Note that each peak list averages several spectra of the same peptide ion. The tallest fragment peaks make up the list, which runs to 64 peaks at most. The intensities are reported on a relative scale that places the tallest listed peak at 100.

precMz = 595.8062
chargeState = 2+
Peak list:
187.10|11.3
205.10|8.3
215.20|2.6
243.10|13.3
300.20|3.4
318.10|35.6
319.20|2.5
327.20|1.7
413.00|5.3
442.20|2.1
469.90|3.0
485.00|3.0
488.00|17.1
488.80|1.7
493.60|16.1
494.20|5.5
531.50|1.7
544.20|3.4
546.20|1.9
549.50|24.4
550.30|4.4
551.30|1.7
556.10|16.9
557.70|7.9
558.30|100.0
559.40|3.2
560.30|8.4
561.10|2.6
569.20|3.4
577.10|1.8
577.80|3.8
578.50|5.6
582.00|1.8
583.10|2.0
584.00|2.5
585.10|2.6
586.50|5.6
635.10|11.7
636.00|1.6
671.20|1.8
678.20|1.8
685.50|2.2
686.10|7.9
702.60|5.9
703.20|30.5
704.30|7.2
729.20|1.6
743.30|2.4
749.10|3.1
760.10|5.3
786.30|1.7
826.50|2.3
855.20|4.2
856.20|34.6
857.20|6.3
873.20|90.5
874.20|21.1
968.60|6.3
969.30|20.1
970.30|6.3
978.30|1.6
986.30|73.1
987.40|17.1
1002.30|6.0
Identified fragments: {"205.10": "y2", "318.10": "y3", "488.00": "y5", "635.10": "y6", "749.10": "y7", "442.20": "b4", "556.10": "b5", "703.20": "b6", "760.10": "b7", "873.20": "b8", "986.30": "b9", "413.00": "y4-18", "686.10": "b6-17", "743.30": "b7-17", "855.20": "b8-18", "856.20": "b8-17", "969.30": "b9-17", "636.00": "y6 M+1", "704.30": "b6 M+1", "857.20": "b8-17 M+1", "874.20": "b8 M+1", "970.30": "b9-17 M+1", "987.40": "b9 M+1"}
Best match: VINDNFGIIEG (high)
PTMs: none | Calculated mass: 1189.5979 Da | Matched intensity: 60% | Backbone bonds with an ion: 6 of 10 | Species: Escherichia coli | Stretches of unproven order: V1-D4, E10-G11

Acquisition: Sample species: Escherichia coli. Fragment ions were generated by CID. Fragments were measured at unit resolution, so match them within 0.5 m/z.